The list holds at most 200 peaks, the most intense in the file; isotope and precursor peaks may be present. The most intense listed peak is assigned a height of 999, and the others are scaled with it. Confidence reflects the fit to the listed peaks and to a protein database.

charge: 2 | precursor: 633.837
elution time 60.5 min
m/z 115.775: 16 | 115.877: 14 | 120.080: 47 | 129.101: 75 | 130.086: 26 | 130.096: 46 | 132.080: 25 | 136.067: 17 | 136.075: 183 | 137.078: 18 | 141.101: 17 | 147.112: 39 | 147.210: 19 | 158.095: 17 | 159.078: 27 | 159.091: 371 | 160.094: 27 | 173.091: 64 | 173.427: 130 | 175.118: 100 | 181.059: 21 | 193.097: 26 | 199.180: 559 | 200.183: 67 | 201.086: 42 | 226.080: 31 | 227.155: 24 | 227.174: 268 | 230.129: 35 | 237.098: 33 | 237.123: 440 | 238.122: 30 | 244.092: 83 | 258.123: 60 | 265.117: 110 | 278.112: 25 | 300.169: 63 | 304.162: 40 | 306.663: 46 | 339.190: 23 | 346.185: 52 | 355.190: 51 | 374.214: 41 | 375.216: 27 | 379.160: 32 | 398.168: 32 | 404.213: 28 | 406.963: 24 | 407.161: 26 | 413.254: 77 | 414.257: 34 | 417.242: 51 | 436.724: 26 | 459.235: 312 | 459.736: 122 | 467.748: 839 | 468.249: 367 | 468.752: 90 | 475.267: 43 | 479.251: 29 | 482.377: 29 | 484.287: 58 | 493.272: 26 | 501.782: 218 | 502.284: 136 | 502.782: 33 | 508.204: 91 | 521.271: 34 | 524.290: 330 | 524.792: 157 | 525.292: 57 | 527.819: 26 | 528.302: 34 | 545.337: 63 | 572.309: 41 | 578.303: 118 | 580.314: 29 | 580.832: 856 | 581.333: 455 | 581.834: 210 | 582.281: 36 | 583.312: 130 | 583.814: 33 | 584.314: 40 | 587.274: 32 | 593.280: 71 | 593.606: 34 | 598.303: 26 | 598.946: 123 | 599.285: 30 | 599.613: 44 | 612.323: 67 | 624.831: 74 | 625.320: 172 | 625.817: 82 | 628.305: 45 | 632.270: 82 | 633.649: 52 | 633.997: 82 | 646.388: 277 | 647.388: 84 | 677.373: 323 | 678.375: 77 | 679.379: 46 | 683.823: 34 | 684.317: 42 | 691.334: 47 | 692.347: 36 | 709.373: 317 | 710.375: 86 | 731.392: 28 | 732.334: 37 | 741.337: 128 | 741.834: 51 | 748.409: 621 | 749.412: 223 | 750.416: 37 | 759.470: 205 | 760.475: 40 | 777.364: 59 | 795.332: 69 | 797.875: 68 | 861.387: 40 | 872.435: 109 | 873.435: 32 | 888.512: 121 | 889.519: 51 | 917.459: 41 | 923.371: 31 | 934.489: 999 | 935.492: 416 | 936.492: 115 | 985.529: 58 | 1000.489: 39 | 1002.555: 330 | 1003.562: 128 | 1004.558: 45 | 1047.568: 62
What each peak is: 175.118 y1 +R, 304.162 y2 +E, 417.242 y3 +L, 545.337 y4 +K, 646.388 y5 +T, 759.470 y6 +I, 888.512 y7 +E, 1002.555 y8 +N, 501.782 y8++, 583.312 y9++ +Y, 265.117 b2 +TY, 379.160 b3 +N, 508.204 b4 +E, 985.529 y8-NH3, 493.272 y8-NH3++, 237.123 a2, 624.831 parent-H2O++, 625.320 parent-NH3++, 136.075 imm. Y, 137.078 imm. Y isotope, 502.284 y8++ isotope, 502.782 y8++ 2nd isotope, 583.814 y9++ isotope, 584.314 y9++ 2nd isotope, 625.817 parent-NH3++ isotope, 647.388 y5 isotope, 760.475 y6 isotope, 889.519 y7 isotope, 1003.562 y8 isotope, 1004.558 y8 2nd isotope
Possible identities:
- TYNEITKLER: secure, 99%
Intensity explained: 22% | Bonds covered: 9 of 9 | Neutral mass: 1265.659 Da | Order not shown by the fragments: none

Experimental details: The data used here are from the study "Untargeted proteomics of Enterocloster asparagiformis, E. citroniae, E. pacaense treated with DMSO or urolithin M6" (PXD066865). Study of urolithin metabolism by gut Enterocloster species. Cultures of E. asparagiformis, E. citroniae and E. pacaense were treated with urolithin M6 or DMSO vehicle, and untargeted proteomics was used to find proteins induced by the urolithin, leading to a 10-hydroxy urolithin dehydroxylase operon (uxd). Experimental condition: material: cell lysate; treatment: vehicle (DMSO); time: 4 h. Proteolysis was carried out with trypsin. What were the spectra measured on? Orbitrap Fusion.